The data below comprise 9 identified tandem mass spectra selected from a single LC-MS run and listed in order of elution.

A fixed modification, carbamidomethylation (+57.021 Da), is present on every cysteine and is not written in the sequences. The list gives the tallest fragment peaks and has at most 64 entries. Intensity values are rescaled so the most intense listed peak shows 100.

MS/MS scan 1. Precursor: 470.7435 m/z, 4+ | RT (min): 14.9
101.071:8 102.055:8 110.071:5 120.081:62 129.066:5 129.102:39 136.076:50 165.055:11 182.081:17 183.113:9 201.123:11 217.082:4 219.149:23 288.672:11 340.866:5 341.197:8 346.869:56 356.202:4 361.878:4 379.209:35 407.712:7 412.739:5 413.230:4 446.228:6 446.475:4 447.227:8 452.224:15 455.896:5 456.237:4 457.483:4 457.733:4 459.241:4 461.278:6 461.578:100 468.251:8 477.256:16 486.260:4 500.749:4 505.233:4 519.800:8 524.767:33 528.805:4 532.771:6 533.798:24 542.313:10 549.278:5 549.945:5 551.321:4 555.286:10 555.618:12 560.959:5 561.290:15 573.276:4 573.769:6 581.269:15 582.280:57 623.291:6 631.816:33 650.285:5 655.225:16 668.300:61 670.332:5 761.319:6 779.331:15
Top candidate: EVKNKKDELQSERNY
Match confidence: 90%
Alternative assignments: none
Mods: none; Monoisotopic mass: 1878.9436 Da; Share of listed intensity explained: 27%; Cleavages seen: 5 of 14; Species: Homo sapiens
Peak identities: 668.30 = y5 | 136.08 = imm Y | 533.80 = b9-H2O²⁺ | 182.08 = y1 | 477.26 = b8-H2O²⁺ | 779.33 = y6-NH3 | 452.22 = y3 | 581.27 = y4 | 201.12 = a2 | 102.06 = a1 | 101.07 = imm Q | 650.29 = y5-H2O | 412.74 = b7-H2O²⁺ | 486.26 = b8²⁺ | 413.23 = b7-NH3²⁺

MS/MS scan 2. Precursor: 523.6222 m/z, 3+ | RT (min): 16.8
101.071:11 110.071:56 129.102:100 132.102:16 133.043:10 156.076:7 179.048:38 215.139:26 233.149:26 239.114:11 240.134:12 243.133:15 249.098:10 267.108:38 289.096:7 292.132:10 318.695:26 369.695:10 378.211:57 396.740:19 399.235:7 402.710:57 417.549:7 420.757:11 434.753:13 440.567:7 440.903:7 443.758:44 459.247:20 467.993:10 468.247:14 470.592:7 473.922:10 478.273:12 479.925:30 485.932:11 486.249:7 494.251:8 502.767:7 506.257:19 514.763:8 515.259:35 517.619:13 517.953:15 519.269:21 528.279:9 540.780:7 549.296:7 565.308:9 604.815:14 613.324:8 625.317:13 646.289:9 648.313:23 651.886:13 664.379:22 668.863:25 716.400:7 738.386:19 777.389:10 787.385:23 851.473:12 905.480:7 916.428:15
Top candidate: HEKGLVKGACQKTL
Match confidence: 99%
Alternative assignments: none
Mods: only the fixed ones; Monoisotopic mass: 1567.8504 Da; Share of listed intensity explained: 32%; Cleavages seen: 9 of 13; Species: Homo sapiens
Peak identities: 110.07 = imm H | 267.11 = b2 | 233.15 = y2 | 215.14 = y2-H2O | 668.86 = b12²⁺ | 664.38 = b6 | 396.74 = b7²⁺ | 132.10 = y1 | 517.95 = precursor-NH3³⁺ | 604.82 = b11²⁺ | 517.62 = precursor-H2O³⁺ | 651.89 = y12²⁺ | 239.11 = a2 | 101.07 = imm Q | 133.04 = imm C(cam) | 777.39 = y7 | 249.10 = b2-H2O | 565.31 = b5 | 716.40 = y13²⁺ | 289.10 = internal GAC | 905.48 = y8 | 540.78 = b10²⁺

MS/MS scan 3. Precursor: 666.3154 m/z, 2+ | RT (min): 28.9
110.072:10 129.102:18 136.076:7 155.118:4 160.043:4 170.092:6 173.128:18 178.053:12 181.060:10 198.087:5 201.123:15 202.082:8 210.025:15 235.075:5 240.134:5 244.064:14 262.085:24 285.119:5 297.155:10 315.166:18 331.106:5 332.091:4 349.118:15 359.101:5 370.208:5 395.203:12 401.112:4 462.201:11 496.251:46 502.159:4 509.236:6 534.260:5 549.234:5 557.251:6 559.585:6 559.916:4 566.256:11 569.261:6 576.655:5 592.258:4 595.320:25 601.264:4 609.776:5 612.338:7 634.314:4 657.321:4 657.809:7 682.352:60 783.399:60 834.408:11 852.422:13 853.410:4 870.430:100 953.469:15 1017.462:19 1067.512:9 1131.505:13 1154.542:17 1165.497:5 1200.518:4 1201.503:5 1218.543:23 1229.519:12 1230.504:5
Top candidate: ISNM(ox)STSVTRGY
Match confidence: 99%
Alternative assignments: none
Mods: oxidation on M4; Monoisotopic mass: 1330.6187 Da; Share of listed intensity explained: 74%; Cleavages seen: 9 of 11; Species: Homo sapiens
Peak identities: 870.43 = y8 | 783.40 = y7 | 682.35 = y6 | 496.25 = y4 | 595.32 = y5 | 262.09 = internal NM(ox) | 1218.54 = y11 | 1017.46 = y9 | 315.17 = b3 | 173.13 = a2 | 1154.54 = y11-CH4SO | 349.12 = internal SNM(ox) | 201.12 = b2 | 953.47 = y9-CH4SO | 1131.51 = y10 | 852.42 = y8-H2O | 395.20 = y3 | 462.20 = b4 | 566.26 = y10²⁺ | 297.16 = b3-H2O | 1067.51 = y10-CH4SO | 202.08 = internal SN | 136.08 = imm Y | 657.81 = precursor-NH3²⁺ | 509.24 = y9²⁺ | 557.25 = y10-H2O²⁺ | 609.78 = y11²⁺ | 235.08 = internal M(ox)S | 549.23 = b5 | 534.26 = y10-CH4SO²⁺ | 331.11 = internal SNM(ox)-H2O | 853.41 = y8-NH3 | 634.31 = precursor-CH4SO²⁺ | 601.26 = y11-NH3²⁺

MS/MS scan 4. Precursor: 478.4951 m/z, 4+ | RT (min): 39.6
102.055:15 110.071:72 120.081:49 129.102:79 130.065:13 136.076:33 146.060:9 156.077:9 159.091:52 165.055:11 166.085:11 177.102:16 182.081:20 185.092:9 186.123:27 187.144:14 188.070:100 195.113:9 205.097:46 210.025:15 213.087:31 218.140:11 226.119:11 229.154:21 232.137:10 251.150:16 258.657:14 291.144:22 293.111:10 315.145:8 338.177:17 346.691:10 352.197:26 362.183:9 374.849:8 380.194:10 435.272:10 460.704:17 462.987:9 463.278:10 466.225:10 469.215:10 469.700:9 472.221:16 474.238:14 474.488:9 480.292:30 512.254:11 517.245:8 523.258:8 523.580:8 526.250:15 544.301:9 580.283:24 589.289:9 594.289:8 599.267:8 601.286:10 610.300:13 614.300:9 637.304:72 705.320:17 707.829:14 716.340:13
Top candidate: KTLHPDLGTDKDKEQW
Match confidence: 90%
Alternative assignments: none
Mods: none; Monoisotopic mass: 1909.9534 Da; Share of listed intensity explained: 31%; Cleavages seen: 5 of 15; Species: Homo sapiens
Peak identities: 110.07 = imm H | 159.09 = imm W | 205.10 = y1 | 480.29 = b4 | 352.20 = internal TLH | 338.18 = b6-NH3²⁺ | 705.32 = y5 | 102.06 = imm E | 474.24 = precursor-NH3⁴⁺ | 707.83 = y12-NH3²⁺ | 716.34 = y12²⁺ | 610.30 = y10²⁺ | 346.69 = b6²⁺ | 232.14 = b4-NH3²⁺ | 474.49 = precursor-NH3⁴⁺+i | 523.58 = y13³⁺ | 599.27 = internal PDLGTD | 315.15 = y2-H2O

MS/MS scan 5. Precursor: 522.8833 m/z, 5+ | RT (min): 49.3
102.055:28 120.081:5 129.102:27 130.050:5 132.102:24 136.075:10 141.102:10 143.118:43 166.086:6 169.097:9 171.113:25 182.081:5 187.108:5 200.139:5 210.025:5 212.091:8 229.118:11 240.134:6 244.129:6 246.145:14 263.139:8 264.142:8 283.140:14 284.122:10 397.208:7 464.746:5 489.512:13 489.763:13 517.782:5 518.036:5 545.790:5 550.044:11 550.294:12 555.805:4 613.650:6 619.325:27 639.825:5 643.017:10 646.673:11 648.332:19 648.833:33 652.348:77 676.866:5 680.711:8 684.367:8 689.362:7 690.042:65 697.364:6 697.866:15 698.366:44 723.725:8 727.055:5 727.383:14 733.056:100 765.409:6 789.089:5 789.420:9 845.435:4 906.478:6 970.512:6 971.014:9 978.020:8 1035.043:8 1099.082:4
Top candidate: KEKSEKDLEQRRAAGEVLEPANL
Match confidence: 90%
Alternative assignments: none
Mods: none; Monoisotopic mass: 2609.3773 Da; Share of listed intensity explained: 45%; Cleavages seen: 8 of 22; Species: Homo sapiens
Peak identities: 733.06 = b19³⁺ | 652.35 = b17³⁺ | 690.04 = b18³⁺ | 102.06 = imm E | 619.33 = b16³⁺ | 132.10 = y1 | 246.15 = y2 | 283.14 = internal PAN | 229.12 = y2-NH3 | 789.42 = b21³⁺+i | 978.02 = b17²⁺ | 397.21 = y4-NH3 | 765.41 = b20³⁺ | 240.13 = b2-H2O | 789.09 = b21³⁺ | 1099.08 = b19²⁺ | 845.44 = b7

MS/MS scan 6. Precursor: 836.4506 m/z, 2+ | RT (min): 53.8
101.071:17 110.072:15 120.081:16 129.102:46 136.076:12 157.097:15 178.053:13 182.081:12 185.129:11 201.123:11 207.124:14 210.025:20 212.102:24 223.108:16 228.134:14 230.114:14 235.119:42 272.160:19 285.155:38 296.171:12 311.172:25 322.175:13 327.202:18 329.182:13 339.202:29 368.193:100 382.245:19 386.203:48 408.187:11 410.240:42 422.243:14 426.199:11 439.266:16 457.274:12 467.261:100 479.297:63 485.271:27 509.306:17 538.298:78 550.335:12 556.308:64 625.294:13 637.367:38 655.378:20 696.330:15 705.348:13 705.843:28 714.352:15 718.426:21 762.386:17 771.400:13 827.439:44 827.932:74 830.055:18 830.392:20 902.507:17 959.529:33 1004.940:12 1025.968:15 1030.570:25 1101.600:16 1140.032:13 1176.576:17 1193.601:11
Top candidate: QGKEQAAGPSPAAPHLL
Match confidence: 90%
Alternative assignments: none
Mods: none; Monoisotopic mass: 1670.8740 Da; Share of listed intensity explained: 40%; Cleavages seen: 9 of 16; Species: Homo sapiens
Peak identities: 368.19 = internal KEQ-H2O | 827.93 = precursor-NH3²⁺ | 479.30 = y4 | 386.20 = internal KEQ | 827.44 = precursor-H2O²⁺ | 959.53 = y10 | 705.84 = b15-NH3²⁺ | 1030.57 = y11 | 718.43 = y7 | 382.25 = y3 | 1176.58 = b13-NH3 | 762.39 = b16-NH3²⁺ | 101.07 = a1 | 902.51 = y9 | 1101.60 = y12 | 110.07 = imm H | 714.35 = b15²⁺ | 696.33 = b7-NH3 | 625.29 = b6-NH3 | 705.35 = b15-H2O²⁺ | 550.34 = y5 | 296.17 = b3-H2O | 1193.60 = b13 | 426.20 = b4-NH3

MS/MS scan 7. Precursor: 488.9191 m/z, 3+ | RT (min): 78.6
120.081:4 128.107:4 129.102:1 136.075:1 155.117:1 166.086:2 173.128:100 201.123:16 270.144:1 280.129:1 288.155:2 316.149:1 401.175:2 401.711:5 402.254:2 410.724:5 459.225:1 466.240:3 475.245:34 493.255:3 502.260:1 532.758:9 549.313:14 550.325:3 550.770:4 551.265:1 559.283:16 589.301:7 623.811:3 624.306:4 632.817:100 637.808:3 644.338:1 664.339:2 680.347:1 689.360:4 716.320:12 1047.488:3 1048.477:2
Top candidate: SLSIDERDLRNF
Match confidence: 99%
Alternative assignments: none
Mods: none; Monoisotopic mass: 1463.7369 Da; Share of listed intensity explained: 84%; Cleavages seen: 10 of 11; Species: Homo sapiens
Peak identities: 173.13 = a2 | 632.82 = y10²⁺ | 475.25 = y7²⁺ | 201.12 = b2 | 549.31 = y4 | 532.76 = y8²⁺ | 589.30 = y9²⁺ | 410.72 = y6²⁺ | 120.08 = imm F | 624.31 = y10-NH3²⁺ | 689.36 = y11²⁺ | 1047.49 = y8-NH3 | 623.81 = y10-H2O²⁺ | 466.24 = y7-H2O²⁺ | 166.09 = y1 | 401.18 = internal DER | 664.34 = y5 | 288.16 = b3 | 680.35 = y11-H2O²⁺ | 316.15 = internal SID | 270.14 = b3-H2O | 280.13 = y2

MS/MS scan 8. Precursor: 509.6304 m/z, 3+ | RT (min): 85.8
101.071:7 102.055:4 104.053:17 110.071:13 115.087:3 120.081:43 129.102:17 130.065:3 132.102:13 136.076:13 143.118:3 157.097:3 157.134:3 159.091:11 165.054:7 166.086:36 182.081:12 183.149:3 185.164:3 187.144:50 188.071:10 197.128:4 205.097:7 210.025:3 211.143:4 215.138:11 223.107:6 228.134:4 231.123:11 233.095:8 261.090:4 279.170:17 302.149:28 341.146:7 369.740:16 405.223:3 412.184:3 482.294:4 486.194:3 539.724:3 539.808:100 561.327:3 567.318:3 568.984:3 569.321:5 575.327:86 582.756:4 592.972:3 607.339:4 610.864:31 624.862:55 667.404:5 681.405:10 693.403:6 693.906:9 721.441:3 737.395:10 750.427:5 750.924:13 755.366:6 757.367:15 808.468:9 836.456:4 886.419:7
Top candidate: RRAVGVVPQDAVLF
Match confidence: 90%
Alternative assignments: none
Mods: none; Monoisotopic mass: 1525.8729 Da; Share of listed intensity explained: 51%; Cleavages seen: 6 of 13; Species: Homo sapiens
Peak identities: 539.81 = b10²⁺ | 575.33 = b11²⁺ | 624.86 = b12²⁺ | 120.08 = imm F | 166.09 = y1 | 279.17 = y2 | 129.10 = internal VG-CO | 369.74 = b7²⁺ | 681.41 = b13²⁺ | 341.15 = internal PQD | 101.07 = imm Q | 482.29 = b9²⁺ | 228.13 = internal AVG | 197.13 = internal VP | 157.10 = internal VG | 721.44 = b7-NH3 | 412.18 = internal PQDA

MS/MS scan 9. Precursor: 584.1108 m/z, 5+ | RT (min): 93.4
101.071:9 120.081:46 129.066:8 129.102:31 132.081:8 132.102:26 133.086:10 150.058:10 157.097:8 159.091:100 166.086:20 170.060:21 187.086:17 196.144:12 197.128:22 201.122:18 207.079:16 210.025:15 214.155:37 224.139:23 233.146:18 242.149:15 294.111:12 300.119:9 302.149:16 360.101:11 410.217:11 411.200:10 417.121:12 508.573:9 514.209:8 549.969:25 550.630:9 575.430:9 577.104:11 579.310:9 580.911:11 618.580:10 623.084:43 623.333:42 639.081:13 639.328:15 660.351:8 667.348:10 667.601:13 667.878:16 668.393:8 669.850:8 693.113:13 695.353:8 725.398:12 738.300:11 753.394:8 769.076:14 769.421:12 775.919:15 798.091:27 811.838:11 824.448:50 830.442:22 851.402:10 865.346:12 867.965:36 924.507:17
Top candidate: QLWPSDVDKLSPTDNLPRGSRAHITL
Match confidence: 90%
Alternative assignments: none
Mods: none; Monoisotopic mass: 2915.5254 Da; Share of listed intensity explained: 44%; Cleavages seen: 11 of 25; Species: Homo sapiens
Peak identities: 159.09 = imm W | 824.45 = y15²⁺ | 214.16 = a2 | 867.97 = y16²⁺ | 798.09 = y22³⁺ | 132.10 = y1 | 549.97 = y15³⁺ | 224.14 = b2-H2O | 830.44 = y23³⁺ | 233.15 = y2 | 201.12 = internal LS | 924.51 = y17²⁺ | 775.92 = y14²⁺ | 242.15 = b2 | 769.08 = y21³⁺ | 725.40 = y13²⁺ | 410.22 = b3-H2O | 411.20 = b3-NH3 | 101.07 = a1 | 300.12 = internal PSD

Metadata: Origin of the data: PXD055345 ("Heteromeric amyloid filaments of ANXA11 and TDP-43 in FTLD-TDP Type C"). The sample material stems from Homo sapiens. The sample: material: prefrontal cortex, sarkosyl-insoluble filament extract; clinical group: FTLD-TDP type C; extract: sarkosyl-insoluble, chymotrypsin digest; fraction: 2. Proteins were digested with chymotrypsin. How were the spectra acquired? On Q Exactive Plus, using HCD.